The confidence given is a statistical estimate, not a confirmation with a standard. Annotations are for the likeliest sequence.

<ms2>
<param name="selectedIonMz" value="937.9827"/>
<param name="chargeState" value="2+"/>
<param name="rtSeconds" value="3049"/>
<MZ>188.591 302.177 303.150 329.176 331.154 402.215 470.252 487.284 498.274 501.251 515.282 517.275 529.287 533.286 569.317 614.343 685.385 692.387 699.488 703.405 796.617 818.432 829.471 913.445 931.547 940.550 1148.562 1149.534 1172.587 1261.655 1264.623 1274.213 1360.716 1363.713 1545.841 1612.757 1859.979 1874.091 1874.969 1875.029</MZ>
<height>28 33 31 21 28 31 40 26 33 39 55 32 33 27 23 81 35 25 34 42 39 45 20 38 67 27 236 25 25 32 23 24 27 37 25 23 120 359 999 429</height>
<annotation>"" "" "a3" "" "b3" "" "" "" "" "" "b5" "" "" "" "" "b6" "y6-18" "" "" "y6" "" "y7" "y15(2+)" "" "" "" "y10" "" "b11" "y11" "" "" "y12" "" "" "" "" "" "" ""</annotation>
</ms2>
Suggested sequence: C[Carbamidomethyl]GILAVLGC[Carbamidomethyl]IDNSQAKR 0.90
Modified residues: carbamidomethylation on C1 and carbamidomethylation on C9
Chemical formula: C77H135N25O25S2
Calculated monoisotopic mass: 1873.9502 Da
Error: +0.3 ppm
Backbone bonds with an ion: 7 of 16
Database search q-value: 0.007
Order not fixed by the main ion series: C1-G2, L4-A5, G8-I10, N12-R17

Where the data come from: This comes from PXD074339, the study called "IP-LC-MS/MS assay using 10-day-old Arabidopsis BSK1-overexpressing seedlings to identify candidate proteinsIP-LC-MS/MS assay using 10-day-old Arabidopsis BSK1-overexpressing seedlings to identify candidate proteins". The specimen is from Arabidopsis thaliana. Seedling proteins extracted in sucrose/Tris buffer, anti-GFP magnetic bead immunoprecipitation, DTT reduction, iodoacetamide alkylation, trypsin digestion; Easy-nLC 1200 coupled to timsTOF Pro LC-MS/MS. The enzyme used for digestion was trypsin. Peptides were fragmented with CID and the spectra were recorded on timsTOF Pro.